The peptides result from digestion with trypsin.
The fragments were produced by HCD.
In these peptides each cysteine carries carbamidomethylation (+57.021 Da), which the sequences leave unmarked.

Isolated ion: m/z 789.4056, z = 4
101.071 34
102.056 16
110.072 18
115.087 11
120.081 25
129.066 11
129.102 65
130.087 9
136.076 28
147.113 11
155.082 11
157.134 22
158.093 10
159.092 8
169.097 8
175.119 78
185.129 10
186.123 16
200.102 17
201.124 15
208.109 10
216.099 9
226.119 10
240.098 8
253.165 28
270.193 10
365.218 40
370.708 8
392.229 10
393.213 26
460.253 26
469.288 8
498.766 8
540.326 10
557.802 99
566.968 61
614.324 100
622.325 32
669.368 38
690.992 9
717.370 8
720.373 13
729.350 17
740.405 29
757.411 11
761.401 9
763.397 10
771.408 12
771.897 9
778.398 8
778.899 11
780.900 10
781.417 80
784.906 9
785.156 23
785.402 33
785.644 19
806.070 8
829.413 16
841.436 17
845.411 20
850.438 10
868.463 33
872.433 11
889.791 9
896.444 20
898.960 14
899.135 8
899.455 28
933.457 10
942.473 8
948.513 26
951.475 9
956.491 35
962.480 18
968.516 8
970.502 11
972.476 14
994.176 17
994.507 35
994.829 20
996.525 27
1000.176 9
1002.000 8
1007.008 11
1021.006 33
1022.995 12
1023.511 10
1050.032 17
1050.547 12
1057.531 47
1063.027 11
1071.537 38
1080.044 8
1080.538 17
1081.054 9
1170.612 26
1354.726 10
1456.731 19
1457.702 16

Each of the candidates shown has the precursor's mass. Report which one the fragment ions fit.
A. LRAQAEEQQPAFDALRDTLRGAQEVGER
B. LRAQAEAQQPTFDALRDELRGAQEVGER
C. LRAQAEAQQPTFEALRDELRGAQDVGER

B (LRAQAEAQQPTFDALRDELRGAQEVGER).

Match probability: 0.99
Assignments: imm. Q (101.071) | imm. E (102.056) | imm. F (120.081) | int(GA) (129.066) | int(AL-CO) (157.134) | y1-NH3 (158.093) | y1 (175.119) | int(AL) (185.129) | int(AQ) (200.102) | int(QP) (226.119) | b2-NH3 (253.165) | b2 (270.193) | b7^2 (370.708) | y4 (460.253) | b4 (469.288) | b9^2 (498.766) | b5 (540.326) | y10^2 (557.802) | y15^3 (566.968) | y11^2 (622.325) | b6 (669.368) | y19^3 (720.373) | b7 (740.405) | precursor-H2O^4 (784.906) | precursor-NH3^4 (785.156) | precursor-NH3^4+i (785.402) | y22^3 (829.413) | y15-NH3^2 (841.436) | y8 (845.411) | b8 (868.463) | y23^3 (872.433) | b24^3 (899.135) | b17^2 (956.491) | y26^3 (962.480) | y17-NH3^2 (972.476) | b27^3 (994.176) | b27^3+i (994.507) | b9 (996.525) | b18^2 (1021.006) | y18-NH3^2 (1022.995) | y19-NH3^2 (1071.537) | y19^2 (1080.044) | y19^2+i (1080.538) | b13 (1456.731)